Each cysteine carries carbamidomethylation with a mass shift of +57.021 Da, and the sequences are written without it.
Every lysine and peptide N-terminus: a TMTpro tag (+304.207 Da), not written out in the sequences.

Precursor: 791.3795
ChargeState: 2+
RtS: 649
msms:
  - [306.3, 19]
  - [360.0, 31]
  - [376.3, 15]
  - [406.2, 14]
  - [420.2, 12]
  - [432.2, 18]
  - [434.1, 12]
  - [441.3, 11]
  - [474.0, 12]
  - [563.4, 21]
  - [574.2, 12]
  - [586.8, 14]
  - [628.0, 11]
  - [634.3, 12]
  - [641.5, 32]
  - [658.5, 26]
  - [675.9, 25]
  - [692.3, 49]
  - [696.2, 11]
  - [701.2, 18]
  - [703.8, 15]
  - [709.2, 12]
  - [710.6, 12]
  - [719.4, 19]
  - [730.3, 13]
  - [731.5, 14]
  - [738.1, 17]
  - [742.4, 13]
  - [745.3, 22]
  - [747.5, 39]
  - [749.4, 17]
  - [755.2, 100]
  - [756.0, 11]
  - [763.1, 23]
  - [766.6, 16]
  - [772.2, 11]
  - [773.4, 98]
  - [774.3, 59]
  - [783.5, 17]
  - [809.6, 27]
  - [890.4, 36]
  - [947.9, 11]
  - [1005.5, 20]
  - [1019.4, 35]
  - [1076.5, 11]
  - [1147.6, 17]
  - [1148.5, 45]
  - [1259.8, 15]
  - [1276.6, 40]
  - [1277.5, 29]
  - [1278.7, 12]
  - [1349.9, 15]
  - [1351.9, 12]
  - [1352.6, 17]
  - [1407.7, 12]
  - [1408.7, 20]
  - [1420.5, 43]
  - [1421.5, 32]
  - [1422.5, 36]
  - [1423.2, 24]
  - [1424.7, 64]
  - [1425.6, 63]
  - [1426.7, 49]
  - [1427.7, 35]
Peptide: EEEGQAGAAEMR, secure
PTMs: only the fixed ones; Chemical formula: C57[13C]7H105N17[15N]2O25S; Intensity explained: 22%; Residues the ladder does not order: Q5-A6
Peak annotations:
- y6, 634.3
- y9, 890.4
- y10, 1019.4
- y11, 1148.5
- b2, 563.4
- b3, 692.3
- b4, 749.4
- b7, 1005.5
- b8, 1076.5
- b9, 1147.6
- b10, 1276.6
- b11, 1407.7
- a1, 406.2
- b10 iso1, 1277.5

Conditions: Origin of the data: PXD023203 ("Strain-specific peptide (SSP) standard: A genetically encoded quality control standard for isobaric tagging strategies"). Species of origin: Mus musculus. Sample conditions: material: liver; mixed channels: liver from 8 mouse strains (129S1/SvImJ, A/J, C57BL/6J, CAST/EiJ, NOD/ShiLtJ, NZO/HlLtJ, PWK/PhJ, WSB/EiJ). Digestion protease: trypsin. Run on Orbitrap Eclipse, fragmented with CID. Fragment masses are of low resolution, good to about 0.5 m/z.